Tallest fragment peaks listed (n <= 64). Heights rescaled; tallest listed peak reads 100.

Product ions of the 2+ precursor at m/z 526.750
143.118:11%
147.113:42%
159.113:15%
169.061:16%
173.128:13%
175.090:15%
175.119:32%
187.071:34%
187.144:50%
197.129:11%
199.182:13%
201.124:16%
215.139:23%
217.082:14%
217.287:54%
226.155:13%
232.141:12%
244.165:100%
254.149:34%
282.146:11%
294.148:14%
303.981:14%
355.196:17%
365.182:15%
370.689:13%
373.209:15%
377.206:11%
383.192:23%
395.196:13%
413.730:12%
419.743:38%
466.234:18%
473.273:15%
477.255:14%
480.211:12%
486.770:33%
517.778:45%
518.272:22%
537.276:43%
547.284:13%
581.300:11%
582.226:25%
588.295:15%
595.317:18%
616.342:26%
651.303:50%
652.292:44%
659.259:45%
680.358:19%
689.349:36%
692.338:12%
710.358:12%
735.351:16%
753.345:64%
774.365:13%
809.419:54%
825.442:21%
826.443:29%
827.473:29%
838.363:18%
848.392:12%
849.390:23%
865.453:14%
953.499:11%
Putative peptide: EGITDAATM(ox)K (prob. 99%)
PTMs: oxidation on M9 | Elemental formula: C42H73N11O18S | Intensity explained: 22% | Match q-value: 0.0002 | Neutral mass: 1051.485 Da | Residues the ladder does not order: E1-G2, D5-A6
Fragment ions: y(1) (147.113) | y(2) (294.148) | y(3) (395.196) | y(4) (466.234) | y(6) (652.292) | y(7) (753.345) | b(2) (187.071) | y(5)-CH4SO (473.273) | y(6)-CH4SO (588.295) | y(7)-CH4SO (689.349) | b(2)-H2O (169.061) | b(3)-H2O (282.146) | b(4)-H2O (383.192)

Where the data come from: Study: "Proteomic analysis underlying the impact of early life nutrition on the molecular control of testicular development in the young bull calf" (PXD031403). Material from Bos taurus was analysed. Recorded for this sample: material: testes parenchyma. enzyme=trypsin. Fragment spectra were generated by HCD and measured on Q Exactive.